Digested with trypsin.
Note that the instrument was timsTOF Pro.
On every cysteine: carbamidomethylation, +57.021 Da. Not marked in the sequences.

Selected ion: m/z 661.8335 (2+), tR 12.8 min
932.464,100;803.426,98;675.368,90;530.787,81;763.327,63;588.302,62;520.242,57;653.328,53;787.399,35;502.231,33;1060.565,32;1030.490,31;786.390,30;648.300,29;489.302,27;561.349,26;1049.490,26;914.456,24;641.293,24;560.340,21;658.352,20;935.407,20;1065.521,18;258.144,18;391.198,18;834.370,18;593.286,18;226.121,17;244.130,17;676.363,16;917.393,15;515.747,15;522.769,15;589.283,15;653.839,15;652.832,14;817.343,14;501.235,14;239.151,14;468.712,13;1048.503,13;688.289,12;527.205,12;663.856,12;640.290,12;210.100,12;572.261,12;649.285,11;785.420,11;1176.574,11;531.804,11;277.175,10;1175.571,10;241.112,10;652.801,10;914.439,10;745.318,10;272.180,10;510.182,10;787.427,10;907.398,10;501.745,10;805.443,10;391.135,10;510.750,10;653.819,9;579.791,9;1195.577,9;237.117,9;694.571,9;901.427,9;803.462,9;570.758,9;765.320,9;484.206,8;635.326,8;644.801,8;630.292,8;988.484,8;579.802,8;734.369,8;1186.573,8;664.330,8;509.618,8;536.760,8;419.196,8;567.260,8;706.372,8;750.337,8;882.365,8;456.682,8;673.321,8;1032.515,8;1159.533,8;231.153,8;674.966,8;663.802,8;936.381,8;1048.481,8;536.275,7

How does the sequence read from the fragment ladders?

Taking the precursor at m/z 661.8335 with its charge of 2+, we get a neutral mass of 1321.652 Da.

y ladder from the C-terminus, baseline water + proton = 19.018:
y(n) 489.302: +470.284 = a gap, left open
y(n) 560.340: +71.038 = A
y(n) 675.368: +115.028 = D
y(n) 803.426: +128.058 = Q
y(n) 932.464: +129.038 = E
y(n) 1060.565: +128.101 = K
Delta mass, final y ion to intact peptide (MH+): 262.09 = a gap that may be D + F, or M + M (this step gives no order)

b ladder from the N-terminus, baseline proton = 1.007:
b(n) 391.198: +390.191 = a gap, left open
b(n) 520.242: +129.044 = E
b(n) 648.300: +128.058 = Q
b(n) 763.327: +115.027 = D
b(n) 834.370: +71.043 = A
b(n) 935.407: +101.037 = T
b(n) 1048.503: +113.096 = L/I
Between the last b ion and the whole peptide (MH+ - H2O): 256.15 = a gap that may be K + Q (this step gives no order)

From these steps alone: <262.09>KEQDATL<256.15>. L = Leu or Ile.

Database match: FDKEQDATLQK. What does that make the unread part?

The gap of 262.09 is FD, calculated 262.095.
The gap of 256.15 is QK, calculated 256.154.
Peptide mass: 1321.651 Da (calculated).

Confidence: near certain
Fragment matches: 244.130 int(DK), 258.144 y2-NH3, 391.198 b3, 489.302 y4, 501.235 int(DKEQ), 502.231 b4-H2O, 515.747 b9-H2O++, 520.242 b4, 530.787 y9++, 560.340 y5, 579.791 y10-NH3++, 588.302 y10++, 630.292 b5-H2O, 648.300 b5, 652.832 prec-H2O++, 653.328 prec-NH3++, 675.368 y6, 745.318 b6-H2O, 763.327 b6, 785.420 y7-H2O, 786.390 y7-NH3, 803.426 y7, 817.343 b7-NH3, 834.370 b7, 914.456 y8-H2O, 917.393 b8-H2O, 932.464 y8, 935.407 b8, 1030.490 b9-H2O, 1048.503 b9, 1060.565 y9, 1159.533 b10-NH3